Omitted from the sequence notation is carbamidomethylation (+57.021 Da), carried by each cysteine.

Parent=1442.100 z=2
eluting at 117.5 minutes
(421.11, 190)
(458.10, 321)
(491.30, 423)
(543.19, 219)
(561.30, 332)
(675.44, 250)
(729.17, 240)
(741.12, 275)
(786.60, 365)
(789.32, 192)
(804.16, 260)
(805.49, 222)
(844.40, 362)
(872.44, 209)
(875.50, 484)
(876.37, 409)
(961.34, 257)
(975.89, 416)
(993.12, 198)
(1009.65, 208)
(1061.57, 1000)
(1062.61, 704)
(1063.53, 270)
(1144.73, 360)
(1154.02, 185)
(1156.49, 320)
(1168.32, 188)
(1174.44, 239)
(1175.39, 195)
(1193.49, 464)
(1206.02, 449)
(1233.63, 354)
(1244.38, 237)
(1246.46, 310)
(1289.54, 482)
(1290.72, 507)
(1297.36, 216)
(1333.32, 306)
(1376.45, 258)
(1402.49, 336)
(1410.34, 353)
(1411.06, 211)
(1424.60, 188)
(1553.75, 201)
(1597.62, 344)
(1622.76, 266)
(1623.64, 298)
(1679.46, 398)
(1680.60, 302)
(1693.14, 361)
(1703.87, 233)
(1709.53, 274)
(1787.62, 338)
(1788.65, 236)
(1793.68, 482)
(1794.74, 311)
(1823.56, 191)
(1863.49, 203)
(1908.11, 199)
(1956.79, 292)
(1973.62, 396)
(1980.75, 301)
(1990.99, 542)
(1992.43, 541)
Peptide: SDM[+15.9949]NNPADDNNGAM[+15.9949]DDLWAEALSEQK, probability 90%
Mods: oxidation on M3 and oxidation on M14
Chemical formula: C115H175N33O50S2
Bonds covered: 10 of 25
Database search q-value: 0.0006
Marked peaks:
ion	m/z
y4	491.30
y6	675.44
y7	804.16
y8	875.50
y9	1061.57
y10	1174.44
y11	1289.54
y14	1622.76
y15	1679.46
y16	1793.68
b16	1709.53
b7-NH3	729.17
b12-NH3	1244.38
y9 M+1	1062.61
y10 M+1	1175.39
y14 M+1	1623.64
y15 M+1	1680.60
y16 M+1	1794.74

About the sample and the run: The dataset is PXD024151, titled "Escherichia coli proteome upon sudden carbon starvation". The sample material stems from Escherichia coli. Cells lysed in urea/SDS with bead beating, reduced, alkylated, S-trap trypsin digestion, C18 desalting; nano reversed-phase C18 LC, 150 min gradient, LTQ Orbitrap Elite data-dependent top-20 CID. Enzymatic digestion was performed using trypsin. Which instrument and fragmentation? LTQ Orbitrap Elite and CID. Fragment masses are of low resolution, good to about 0.5 m/z.